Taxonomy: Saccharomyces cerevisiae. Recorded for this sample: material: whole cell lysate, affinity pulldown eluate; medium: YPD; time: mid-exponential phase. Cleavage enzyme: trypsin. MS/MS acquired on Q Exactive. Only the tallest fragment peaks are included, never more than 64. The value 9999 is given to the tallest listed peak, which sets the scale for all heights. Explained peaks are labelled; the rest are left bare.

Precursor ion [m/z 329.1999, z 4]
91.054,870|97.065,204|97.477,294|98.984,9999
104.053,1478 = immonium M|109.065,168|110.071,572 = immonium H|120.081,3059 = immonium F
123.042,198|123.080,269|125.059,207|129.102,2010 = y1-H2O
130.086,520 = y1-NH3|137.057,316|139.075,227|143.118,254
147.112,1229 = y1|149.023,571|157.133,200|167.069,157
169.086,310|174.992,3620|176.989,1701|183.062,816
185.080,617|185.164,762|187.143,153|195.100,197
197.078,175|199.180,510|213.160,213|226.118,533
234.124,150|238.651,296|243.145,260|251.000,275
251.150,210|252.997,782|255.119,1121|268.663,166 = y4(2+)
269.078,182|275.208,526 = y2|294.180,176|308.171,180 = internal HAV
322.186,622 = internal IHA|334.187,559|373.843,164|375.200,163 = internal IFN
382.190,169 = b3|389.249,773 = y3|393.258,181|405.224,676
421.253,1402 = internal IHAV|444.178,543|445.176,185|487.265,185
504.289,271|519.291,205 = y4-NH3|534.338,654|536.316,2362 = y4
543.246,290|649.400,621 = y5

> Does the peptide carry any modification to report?
No, nothing to report.

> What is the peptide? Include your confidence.
MIHAVLIFNKK (confidence 99%)

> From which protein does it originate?
AP-3 complex subunit sigma (APS3, P47064), residues 1 to 11.